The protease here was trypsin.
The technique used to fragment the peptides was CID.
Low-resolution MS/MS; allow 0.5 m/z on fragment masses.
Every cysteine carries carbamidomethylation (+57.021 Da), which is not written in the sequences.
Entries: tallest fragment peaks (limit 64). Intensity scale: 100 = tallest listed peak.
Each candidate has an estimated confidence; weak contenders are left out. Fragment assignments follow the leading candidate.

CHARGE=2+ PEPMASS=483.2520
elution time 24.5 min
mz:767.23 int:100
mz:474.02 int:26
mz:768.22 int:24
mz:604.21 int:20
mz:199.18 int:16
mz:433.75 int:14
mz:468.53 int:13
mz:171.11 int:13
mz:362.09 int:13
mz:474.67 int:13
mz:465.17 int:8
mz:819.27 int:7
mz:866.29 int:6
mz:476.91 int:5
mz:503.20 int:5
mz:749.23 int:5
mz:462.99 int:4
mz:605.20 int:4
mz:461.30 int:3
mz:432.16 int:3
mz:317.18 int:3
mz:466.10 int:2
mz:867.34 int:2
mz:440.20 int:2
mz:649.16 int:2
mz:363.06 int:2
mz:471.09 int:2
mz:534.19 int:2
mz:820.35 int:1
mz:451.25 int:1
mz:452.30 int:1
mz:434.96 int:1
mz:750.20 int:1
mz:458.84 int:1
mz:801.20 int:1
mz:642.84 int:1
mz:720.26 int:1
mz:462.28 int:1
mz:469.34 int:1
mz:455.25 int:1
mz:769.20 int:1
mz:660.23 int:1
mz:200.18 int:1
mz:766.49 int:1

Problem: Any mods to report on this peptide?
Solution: Yes. To be listed: dioxidation on M3.

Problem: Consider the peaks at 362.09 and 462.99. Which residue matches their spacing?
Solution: A residue mass of 101.05, that of threonine (T), matches the observed gap of 100.90.

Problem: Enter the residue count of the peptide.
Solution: The peptide has 9 residues.

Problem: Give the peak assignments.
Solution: 171.11 a2, 199.18 b2, 317.18 y3, 362.09 b3, 363.06 b3+i, 432.16 y4, 433.75 y8^2, 462.99 b4, 474.02 precursor-H2O^2, 503.20 y5, 534.19 b5, 604.21 y6, 605.20 y6+i, 720.26 b7, 749.23 y7-H2O, 767.23 y7, 768.22 y7+i, 819.27 b8, 820.35 b8+i, 866.29 y8, 867.34 y8+i

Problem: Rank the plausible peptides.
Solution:
#1 VVM(diox)TADAVK (confidence 0.90)

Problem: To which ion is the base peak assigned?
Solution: m/z 767.23: y7, the last 7 residues (MTADAVK), charge 1+.